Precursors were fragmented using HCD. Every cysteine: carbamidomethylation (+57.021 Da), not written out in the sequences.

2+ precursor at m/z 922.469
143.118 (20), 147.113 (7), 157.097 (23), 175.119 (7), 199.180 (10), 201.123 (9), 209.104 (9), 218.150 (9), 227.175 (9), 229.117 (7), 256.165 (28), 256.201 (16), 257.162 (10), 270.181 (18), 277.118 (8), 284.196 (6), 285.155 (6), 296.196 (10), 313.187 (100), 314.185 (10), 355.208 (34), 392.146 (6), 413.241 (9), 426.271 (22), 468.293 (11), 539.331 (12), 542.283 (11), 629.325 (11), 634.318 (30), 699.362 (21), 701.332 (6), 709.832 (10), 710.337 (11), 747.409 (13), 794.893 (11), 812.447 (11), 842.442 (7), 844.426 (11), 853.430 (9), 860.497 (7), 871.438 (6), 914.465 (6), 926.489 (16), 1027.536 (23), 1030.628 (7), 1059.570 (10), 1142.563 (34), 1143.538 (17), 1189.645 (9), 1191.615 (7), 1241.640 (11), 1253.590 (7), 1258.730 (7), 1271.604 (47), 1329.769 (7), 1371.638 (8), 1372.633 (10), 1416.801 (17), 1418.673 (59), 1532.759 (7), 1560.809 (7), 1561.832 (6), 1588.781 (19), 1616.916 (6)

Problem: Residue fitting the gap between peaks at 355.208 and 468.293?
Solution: That is a gap of 113.085, so it matches leucine or isoleucine (L/I) (residue mass 113.084).

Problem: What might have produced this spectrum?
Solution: [Carbamyl]-LVGLFEDTNLCAIHAK
ID confidence: 0.99

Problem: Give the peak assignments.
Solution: b3 (313.187), y12 (1418.673), y11 (1271.604), y10 (1142.563), y3 (355.208), b2 (256.165), b1 (157.097), y9 (1027.536), b4 (426.271), y6 (699.362), y14 (1588.781), internal VGL (270.181), y8 (926.489), y5 (539.331), y15++ (844.426), y14++ (794.893), y4 (468.293), y7 (812.447), y2 (218.150), y2-NH3 (201.123), internal HA (209.104), internal FE (277.118), y11-H2O (1253.590), y1 (147.113), internal FED (392.146), y12-NH3++ (701.332)